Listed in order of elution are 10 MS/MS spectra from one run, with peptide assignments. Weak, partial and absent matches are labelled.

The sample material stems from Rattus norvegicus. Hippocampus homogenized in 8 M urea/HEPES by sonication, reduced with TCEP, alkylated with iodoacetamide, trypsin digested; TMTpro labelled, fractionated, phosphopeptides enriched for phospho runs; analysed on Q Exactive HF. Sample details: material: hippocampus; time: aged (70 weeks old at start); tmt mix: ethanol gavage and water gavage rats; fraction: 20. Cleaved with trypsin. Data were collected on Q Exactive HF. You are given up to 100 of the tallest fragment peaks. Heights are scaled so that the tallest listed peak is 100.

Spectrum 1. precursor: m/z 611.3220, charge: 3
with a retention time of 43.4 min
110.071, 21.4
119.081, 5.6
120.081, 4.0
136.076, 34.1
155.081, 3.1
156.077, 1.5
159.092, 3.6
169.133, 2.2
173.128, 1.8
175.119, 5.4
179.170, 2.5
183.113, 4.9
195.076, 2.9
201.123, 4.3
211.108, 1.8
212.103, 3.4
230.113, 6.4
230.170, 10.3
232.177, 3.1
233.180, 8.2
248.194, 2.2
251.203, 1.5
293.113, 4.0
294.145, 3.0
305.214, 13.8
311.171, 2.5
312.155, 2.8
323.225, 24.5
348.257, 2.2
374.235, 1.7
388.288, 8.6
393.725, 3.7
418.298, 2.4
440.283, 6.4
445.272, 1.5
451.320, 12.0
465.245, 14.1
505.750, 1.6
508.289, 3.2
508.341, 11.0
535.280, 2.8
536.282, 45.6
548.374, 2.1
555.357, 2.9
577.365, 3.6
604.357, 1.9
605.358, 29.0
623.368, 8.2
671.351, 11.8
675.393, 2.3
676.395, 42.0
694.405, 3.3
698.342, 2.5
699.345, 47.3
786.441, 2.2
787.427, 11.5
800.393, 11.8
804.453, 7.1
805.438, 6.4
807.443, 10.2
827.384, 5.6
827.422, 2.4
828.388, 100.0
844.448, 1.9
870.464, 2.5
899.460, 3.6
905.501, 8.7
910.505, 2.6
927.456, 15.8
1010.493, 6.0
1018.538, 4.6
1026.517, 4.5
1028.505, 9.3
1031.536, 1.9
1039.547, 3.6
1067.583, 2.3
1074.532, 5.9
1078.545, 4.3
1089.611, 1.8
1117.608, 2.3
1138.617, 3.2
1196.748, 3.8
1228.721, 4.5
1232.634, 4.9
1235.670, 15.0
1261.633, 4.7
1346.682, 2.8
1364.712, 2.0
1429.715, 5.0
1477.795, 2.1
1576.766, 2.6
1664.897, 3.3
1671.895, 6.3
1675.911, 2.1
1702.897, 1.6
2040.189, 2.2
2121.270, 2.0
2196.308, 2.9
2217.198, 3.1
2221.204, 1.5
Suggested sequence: [TMTpro]-C[Carbamidomethyl]AYEVTQAN[Ammonia-loss]GK[TMTpro]
Estimated probability: 75%
Explained peaks:
136.076	imm(Y)
173.128	internal VT-CO
183.113	internal VT-H2O
201.123	internal VT
212.103	internal TQ-H2O
230.113	internal TQ
293.113	internal YE
305.214	whole tag
451.320	y1
465.245	b1
508.289	a2
508.341	y2
536.282	b2
605.358	y3
671.351	a3
676.395	y4
699.345	b3
787.427	y5-NH3
800.393	a4
804.453	y5
828.388	b4
899.460	a5
905.501	y6
927.456	b5
1010.493	b6-H2O
1028.505	b6

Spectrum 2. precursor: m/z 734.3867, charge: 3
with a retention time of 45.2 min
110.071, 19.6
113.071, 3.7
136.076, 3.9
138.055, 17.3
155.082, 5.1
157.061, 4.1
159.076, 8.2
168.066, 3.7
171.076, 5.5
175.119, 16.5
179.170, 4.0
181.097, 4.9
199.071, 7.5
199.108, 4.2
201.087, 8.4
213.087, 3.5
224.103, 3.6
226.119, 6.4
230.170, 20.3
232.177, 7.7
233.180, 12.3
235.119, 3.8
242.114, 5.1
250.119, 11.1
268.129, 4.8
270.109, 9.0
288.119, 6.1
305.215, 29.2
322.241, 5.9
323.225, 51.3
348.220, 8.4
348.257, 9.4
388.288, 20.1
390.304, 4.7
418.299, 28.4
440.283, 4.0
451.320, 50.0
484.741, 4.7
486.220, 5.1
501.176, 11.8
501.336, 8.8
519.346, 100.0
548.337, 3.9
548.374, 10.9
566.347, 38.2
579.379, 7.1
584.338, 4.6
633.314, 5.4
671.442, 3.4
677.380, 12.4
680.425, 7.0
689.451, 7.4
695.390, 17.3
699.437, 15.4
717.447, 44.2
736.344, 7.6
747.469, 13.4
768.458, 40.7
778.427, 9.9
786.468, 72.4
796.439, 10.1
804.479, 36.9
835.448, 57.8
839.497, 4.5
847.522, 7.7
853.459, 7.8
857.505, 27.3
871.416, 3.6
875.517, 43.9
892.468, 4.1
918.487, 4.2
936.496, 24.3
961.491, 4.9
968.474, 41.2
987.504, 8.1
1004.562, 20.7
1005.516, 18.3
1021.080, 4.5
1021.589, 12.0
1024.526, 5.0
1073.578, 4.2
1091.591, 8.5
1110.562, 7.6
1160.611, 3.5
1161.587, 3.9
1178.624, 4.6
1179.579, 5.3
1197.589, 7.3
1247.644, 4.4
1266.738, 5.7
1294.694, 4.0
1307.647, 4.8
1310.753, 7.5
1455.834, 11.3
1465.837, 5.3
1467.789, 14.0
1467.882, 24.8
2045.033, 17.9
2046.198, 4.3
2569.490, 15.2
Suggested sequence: unknown

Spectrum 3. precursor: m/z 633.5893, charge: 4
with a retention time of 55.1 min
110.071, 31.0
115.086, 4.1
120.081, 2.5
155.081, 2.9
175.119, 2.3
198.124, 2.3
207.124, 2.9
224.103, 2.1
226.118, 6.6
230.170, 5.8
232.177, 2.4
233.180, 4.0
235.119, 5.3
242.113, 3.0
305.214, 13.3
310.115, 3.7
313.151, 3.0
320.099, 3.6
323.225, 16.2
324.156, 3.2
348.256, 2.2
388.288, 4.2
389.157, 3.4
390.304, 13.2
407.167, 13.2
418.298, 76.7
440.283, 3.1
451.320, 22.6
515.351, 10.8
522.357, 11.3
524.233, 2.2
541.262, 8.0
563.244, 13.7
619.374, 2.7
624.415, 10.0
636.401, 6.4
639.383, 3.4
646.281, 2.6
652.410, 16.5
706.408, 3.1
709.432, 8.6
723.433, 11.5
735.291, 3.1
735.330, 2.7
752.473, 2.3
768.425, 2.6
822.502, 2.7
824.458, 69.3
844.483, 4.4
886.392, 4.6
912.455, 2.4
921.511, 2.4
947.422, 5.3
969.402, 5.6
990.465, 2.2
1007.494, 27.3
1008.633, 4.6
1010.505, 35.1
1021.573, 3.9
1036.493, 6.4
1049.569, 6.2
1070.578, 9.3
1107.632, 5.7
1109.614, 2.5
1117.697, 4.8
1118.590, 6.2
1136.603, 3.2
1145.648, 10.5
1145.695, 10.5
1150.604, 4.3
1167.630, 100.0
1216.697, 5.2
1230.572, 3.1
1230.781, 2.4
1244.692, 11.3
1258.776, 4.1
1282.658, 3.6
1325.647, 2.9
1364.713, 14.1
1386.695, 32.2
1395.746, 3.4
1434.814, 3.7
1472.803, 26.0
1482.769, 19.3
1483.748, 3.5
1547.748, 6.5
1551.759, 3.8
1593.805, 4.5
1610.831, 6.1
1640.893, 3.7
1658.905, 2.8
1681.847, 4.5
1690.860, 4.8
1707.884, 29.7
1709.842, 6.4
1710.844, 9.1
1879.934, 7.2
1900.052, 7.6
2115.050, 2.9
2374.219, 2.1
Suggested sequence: [TMTpro]-IPHGDPQSLDPPEVSNAK[TMTpro] with a sodium ion in place of a proton (+21.982 Da); the site is not settled
Estimated probability: 90%
Explained peaks:
110.071	imm(H)
198.124	internal PQ-CO
207.124	internal PH-CO
226.118	internal PQ
235.119	internal PH
305.214	whole tag
310.115	internal HGD
313.151	internal PQS
390.304	a1
407.167	internal PHGD
418.298	b1
451.320	y1
515.351	b2
522.357	y2
541.262	internal PQSLD
619.374	y3-NH3
624.415	a3
636.401	y3
646.281	internal PPE[Cation:Na]VSN
652.410	b3
706.408	y4-NH3
709.432	b4
723.433	y4
822.502	y5
824.458	b5
921.511	b6
1021.573	a7
1049.569	b7
1070.578	y7
1118.590	b8-H2O
1136.603	b8
1150.604	y8-NH3
1167.630	y8
1282.658	y9
1364.713	b10
1395.746	y10
1482.769	y11
1593.805	y12-NH3
1610.831	y12
1681.847	a13
1690.860	y13-NH3
1707.884	y13
1709.842	b13
1710.844	b13 isotope
1879.934	y15

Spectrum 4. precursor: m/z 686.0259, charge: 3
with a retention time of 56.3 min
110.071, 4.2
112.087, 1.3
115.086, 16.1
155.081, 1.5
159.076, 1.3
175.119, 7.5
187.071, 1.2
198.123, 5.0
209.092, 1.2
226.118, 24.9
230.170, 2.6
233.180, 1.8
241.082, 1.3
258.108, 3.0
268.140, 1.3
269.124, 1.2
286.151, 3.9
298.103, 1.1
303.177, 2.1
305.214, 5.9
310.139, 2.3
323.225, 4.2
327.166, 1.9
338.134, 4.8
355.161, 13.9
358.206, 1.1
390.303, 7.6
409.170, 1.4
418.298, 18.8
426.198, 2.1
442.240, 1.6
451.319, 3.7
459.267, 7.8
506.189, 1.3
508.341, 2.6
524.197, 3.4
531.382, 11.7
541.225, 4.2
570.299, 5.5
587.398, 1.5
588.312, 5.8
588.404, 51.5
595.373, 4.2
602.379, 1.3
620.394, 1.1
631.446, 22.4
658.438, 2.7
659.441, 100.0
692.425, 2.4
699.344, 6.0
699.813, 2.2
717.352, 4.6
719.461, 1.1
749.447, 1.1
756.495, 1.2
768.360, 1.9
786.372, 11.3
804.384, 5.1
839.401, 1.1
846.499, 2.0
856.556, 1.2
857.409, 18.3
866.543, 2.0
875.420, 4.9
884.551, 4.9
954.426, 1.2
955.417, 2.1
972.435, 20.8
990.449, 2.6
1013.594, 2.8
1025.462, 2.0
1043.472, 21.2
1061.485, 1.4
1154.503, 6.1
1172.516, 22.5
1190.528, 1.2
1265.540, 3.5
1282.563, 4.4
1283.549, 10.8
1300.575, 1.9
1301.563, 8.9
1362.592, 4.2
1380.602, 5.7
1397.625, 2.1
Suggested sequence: no reliable match

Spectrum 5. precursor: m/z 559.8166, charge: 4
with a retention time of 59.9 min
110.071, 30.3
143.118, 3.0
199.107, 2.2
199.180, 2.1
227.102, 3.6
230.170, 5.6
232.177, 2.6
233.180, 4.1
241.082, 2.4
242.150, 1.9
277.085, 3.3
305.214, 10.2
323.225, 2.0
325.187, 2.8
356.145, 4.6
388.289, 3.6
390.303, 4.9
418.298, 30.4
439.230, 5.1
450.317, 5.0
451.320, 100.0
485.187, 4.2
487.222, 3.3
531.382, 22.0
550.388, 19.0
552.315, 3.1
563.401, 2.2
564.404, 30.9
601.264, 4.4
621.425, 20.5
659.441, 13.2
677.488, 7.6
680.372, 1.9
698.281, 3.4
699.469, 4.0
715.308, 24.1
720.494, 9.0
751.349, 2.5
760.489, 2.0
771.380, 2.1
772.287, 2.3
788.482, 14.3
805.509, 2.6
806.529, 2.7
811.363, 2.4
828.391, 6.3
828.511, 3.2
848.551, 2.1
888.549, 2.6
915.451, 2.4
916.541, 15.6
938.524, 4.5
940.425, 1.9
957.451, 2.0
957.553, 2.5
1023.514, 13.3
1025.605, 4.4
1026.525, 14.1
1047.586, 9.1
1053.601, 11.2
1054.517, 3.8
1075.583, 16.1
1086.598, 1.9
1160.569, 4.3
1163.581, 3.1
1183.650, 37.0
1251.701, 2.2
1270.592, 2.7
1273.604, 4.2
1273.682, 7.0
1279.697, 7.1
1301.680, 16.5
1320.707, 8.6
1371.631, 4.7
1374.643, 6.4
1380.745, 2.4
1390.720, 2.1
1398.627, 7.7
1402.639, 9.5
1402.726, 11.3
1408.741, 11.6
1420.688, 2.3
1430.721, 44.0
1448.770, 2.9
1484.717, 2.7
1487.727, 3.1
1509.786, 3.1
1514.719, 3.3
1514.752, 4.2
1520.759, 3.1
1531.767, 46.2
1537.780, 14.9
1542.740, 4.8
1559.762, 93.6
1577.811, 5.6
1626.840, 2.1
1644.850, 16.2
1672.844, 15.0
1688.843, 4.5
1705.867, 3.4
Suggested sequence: [TMTpro]-LIQEQHPEEELIK[TMTpro] + a sodium ion in place of a proton (+21.982 Da) (site open)
Estimated probability: 90%
Explained peaks:
110.071	imm(H)
242.150	internal IQ
305.214	whole tag
390.303	a1
418.298	b1
451.320	y1
531.382	b2
564.404	y2
659.441	b3
677.488	y3
760.489	a4
771.380	b10-H2O 2+
788.482	b4
806.529	y4
888.549	a5
916.541	b5
1025.605	a6
1053.601	b6
1086.598	y6
1183.650	y7
1273.682	a8
1301.680	b8
1320.707	y8
1402.726	a9
1430.721	b9
1448.770	y9
1531.767	a10
1542.740	b10-NH3
1559.762	b10
1577.811	y10
1644.850	a11
1672.844	b11
1688.843	y11-NH3
1705.867	y11

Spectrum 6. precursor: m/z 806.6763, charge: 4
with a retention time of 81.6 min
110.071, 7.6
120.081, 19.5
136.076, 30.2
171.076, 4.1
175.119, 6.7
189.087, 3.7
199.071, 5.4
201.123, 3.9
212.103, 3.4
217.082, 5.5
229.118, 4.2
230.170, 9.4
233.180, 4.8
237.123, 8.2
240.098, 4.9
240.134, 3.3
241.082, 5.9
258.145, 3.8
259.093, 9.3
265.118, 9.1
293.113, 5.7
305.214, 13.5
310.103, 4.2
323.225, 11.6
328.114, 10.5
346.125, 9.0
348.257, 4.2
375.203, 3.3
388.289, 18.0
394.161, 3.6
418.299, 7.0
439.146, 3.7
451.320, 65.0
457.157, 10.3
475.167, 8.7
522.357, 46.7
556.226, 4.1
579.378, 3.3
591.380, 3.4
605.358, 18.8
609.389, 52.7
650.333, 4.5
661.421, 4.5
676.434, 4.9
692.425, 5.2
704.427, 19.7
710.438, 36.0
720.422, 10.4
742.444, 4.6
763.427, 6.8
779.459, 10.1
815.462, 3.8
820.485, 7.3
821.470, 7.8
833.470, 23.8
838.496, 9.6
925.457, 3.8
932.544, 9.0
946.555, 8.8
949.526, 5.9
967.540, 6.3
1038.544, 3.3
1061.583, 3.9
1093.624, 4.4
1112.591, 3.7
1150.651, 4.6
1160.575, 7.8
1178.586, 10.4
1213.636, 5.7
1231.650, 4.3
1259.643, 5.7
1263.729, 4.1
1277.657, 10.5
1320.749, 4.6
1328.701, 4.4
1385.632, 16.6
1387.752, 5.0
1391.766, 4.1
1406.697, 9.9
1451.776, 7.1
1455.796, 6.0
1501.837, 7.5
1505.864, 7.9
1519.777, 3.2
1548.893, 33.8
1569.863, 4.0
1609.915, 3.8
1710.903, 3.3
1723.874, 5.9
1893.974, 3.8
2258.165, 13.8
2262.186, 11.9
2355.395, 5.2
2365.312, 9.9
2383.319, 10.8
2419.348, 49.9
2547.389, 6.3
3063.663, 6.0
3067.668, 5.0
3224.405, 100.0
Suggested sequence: ESEEVGDK[TMTpro]VELFGLGVTYEQTSAK[TMTpro]
Estimated probability: 99%
Explained peaks:
120.081	imm(F)
136.076	imm(Y)
189.087	a2
199.071	b2-H2O
201.123	internal VT
217.082	b2
229.118	internal EV
237.123	internal TY-CO
240.134	internal GVT-H2O
241.082	internal EE-H2O
258.145	internal GVT
259.093	internal EE
265.118	internal TY
293.113	internal YE
305.214	whole tag
328.114	b3-H2O
346.125	b3
375.203	internal FGLG
394.161	internal TYE
451.320	y1
457.157	b4-H2O
475.167	b4
522.357	y2
556.226	b5-H2O
591.380	y3-H2O
605.358	internal GDK[TMTpro]
609.389	y3
661.421	internal K[TMTpro]VE
692.425	y4-H2O
704.427	internal VGDK[TMTpro]
710.438	y4
820.485	y5-H2O
821.470	y5-NH3
838.496	y5
949.526	y6-H2O
967.540	y6
1038.544	b17-H2O 2+
1112.591	y7-H2O
1160.575	b8-H2O
1178.586	b8
1213.636	y8-H2O
1231.650	y8
1259.643	b9-H2O
1277.657	b9
1406.697	b10
1519.777	b11
1723.874	b13
1893.974	b15

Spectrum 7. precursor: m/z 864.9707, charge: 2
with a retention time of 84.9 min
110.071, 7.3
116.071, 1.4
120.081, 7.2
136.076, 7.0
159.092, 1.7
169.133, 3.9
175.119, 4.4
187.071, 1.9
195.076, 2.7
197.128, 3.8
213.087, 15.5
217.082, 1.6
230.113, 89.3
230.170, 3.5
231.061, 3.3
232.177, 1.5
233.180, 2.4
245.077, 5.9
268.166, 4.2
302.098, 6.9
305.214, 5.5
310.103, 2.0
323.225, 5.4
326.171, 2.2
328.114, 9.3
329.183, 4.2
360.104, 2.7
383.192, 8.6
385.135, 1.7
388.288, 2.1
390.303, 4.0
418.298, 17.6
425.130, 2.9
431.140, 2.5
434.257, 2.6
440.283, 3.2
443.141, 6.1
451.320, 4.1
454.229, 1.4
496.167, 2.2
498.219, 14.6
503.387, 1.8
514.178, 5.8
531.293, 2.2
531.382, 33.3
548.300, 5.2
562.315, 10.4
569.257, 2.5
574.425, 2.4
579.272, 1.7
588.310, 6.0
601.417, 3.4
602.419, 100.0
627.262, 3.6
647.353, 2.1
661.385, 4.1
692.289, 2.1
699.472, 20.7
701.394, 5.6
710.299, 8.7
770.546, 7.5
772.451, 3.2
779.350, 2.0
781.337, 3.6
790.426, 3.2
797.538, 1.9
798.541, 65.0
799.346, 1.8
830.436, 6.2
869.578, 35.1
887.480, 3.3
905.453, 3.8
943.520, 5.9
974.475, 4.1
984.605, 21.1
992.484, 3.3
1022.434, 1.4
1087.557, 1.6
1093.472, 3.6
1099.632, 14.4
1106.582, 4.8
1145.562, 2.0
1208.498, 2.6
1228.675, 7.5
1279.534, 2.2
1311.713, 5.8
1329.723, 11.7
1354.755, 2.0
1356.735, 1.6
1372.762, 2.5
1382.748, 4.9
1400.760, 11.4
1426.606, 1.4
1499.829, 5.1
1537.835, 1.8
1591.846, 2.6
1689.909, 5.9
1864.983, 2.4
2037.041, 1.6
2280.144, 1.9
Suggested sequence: [TMTpro]-LIAPVADDETAVPN
Estimated probability: 99%
Explained peaks:
169.133	internal PV-CO
187.071	internal AD
197.128	internal PV
213.087	y2-NH3
217.082	internal DE-CO
230.113	y2
231.061	internal DD
245.077	internal DE
268.166	internal APV
302.098	internal ADD
305.214	whole tag
329.183	y3
360.104	internal DDE
383.192	y4-NH3
390.303	a1
418.298	b1
431.140	internal ADDE
498.219	internal PVADD
503.387	a2
531.382	b2
574.425	a3
602.419	b3
627.262	internal PVADDE
699.472	b4
770.546	a5
798.541	b5
869.578	b6
984.605	b7
1099.632	b8
1228.675	b9
1311.713	b10-H2O
1329.723	b10
1372.762	a11
1382.748	b11-H2O
1400.760	b11
1499.829	b12

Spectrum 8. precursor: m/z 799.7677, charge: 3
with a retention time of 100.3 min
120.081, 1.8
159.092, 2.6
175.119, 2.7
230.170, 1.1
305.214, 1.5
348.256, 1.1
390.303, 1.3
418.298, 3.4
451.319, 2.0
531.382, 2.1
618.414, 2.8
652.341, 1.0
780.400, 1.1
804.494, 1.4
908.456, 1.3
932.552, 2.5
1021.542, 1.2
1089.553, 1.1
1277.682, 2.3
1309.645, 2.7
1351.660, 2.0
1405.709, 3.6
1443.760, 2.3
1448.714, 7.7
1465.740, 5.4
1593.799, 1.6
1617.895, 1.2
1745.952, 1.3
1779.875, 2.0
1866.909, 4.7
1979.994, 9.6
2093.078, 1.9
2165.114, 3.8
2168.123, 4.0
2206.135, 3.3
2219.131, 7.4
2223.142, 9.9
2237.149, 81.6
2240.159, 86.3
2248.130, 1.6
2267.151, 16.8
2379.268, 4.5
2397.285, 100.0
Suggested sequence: [TMTpro]-IISWQPPEVIQQYLSGGR with a sodium ion in place of a proton (+21.982 Da) (unlocalised)
Estimated probability: 90%
Explained peaks:
159.092	imm(W)
175.119	y1
305.214	whole tag
390.303	a1
418.298	b1
531.382	b2
618.414	b3
652.341	y6
780.400	y7
804.494	b4
908.456	y8
932.552	b5
1021.542	y9
1277.682	b8
1351.660	y12-NH3
1448.714	y13-NH3
1465.740	y13
1593.799	y14
1617.895	b11
1745.952	b12
1779.875	y15
1866.909	y16
1979.994	y17
2206.135	b17-NH3
2397.285	precursor

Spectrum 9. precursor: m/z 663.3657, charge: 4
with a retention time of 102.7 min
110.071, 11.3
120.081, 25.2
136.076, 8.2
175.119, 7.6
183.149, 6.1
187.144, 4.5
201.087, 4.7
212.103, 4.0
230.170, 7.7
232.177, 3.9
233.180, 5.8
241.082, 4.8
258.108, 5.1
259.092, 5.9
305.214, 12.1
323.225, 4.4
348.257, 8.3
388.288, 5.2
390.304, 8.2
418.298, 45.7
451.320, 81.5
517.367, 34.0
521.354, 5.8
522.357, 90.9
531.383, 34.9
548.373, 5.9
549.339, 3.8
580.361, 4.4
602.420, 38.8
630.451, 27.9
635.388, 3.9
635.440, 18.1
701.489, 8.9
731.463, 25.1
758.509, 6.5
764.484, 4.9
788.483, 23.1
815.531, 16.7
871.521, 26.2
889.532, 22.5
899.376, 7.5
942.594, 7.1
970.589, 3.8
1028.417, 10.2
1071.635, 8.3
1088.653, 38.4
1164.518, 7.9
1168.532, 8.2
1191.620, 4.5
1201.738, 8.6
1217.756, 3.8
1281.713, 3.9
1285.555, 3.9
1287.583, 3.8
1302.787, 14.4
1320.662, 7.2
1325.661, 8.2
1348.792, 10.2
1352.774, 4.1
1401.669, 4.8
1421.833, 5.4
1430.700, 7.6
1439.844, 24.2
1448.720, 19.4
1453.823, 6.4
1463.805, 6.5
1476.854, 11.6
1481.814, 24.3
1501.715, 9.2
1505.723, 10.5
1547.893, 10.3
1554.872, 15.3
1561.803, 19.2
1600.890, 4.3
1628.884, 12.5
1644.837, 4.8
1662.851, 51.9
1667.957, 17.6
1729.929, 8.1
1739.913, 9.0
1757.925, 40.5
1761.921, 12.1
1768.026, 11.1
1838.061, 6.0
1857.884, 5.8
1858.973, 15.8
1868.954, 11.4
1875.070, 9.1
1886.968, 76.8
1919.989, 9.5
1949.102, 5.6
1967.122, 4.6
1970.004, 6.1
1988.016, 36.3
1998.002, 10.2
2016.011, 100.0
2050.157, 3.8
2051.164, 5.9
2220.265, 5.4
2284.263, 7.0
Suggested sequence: [TMTpro]-LIAEGTVTLQEFEEEIAK[TMTpro], carrying a sodium ion in place of a proton (+21.982 Da) at an undetermined site
Estimated probability: 90%
Explained peaks:
120.081	imm(F)
201.087	internal AE
241.082	internal EE-H2O
258.108	internal AEG
259.092	internal EE
305.214	whole tag
390.304	a1
418.298	b1
451.320	y1
522.357	y2
531.383	b2
602.420	b3
635.440	y3
731.463	b4
764.484	y4
788.483	b5
871.521	b6-H2O
889.532	b6
970.589	b7-H2O
1071.635	b8-H2O
1320.662	y8
1430.700	y9-H2O
1448.720	y9
1453.823	a11
1463.805	b11-H2O
1481.814	b11
1561.803	y10
1600.890	a12
1628.884	b12
1644.837	y11-H2O
1662.851	y11
1729.929	a13
1739.913	b13-H2O
1757.925	b13
1761.921	y12
1858.973	a14
1868.954	b14-H2O
1886.968	b14
1919.989	y14
1988.016	a15
1998.002	b15-H2O
2016.011	b15

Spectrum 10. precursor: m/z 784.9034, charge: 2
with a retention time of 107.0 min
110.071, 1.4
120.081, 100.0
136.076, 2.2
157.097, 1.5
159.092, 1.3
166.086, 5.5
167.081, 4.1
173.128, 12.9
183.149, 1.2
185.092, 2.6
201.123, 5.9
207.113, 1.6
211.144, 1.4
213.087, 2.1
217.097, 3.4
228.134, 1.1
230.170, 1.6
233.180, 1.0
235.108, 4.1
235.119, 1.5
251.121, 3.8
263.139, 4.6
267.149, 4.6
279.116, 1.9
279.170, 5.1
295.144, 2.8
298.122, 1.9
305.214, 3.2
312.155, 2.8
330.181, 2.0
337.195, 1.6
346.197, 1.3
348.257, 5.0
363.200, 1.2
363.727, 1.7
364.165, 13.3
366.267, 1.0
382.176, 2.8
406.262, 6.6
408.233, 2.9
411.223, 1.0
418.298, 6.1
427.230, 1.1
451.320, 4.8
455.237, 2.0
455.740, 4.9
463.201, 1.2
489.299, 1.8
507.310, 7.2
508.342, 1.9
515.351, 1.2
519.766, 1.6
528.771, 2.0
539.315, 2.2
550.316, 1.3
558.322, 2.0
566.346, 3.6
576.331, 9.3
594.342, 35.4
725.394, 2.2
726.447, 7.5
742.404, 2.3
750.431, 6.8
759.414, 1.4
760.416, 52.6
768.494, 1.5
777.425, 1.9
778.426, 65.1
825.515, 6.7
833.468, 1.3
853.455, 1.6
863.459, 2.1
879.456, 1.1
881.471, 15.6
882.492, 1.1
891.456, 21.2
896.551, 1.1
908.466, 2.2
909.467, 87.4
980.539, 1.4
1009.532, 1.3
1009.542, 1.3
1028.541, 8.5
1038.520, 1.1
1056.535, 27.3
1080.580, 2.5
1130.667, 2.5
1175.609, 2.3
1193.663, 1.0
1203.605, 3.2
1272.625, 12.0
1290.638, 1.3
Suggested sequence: [TMTpro]-TTSPSMFFSLF
Estimated probability: 99%
Explained peaks:
120.081	imm(F)
157.097	internal SP-CO
166.086	y1
167.081	internal SP-H2O
173.128	internal SL-CO
185.092	internal SP
201.123	internal SL
207.113	internal FS-CO
217.097	internal FS-H2O
235.108	internal FS
251.121	internal MF-CO
267.149	internal FF-CO
279.116	internal MF
279.170	y2
295.144	internal FF
305.214	whole tag
364.165	internal FFS-H2O
382.176	internal FFS
406.262	b1
463.201	internal PSMF
489.299	b2-H2O
507.310	b2
566.346	a3
576.331	b3-H2O
594.342	b3
750.431	a5
760.416	b5-H2O
778.426	b5
881.471	a6
891.456	b6-H2O
909.467	b6
1028.541	a7
1038.520	b7-H2O
1056.535	b7
1175.609	a8
1203.605	b8
1272.625	b9-H2O
1290.638	b9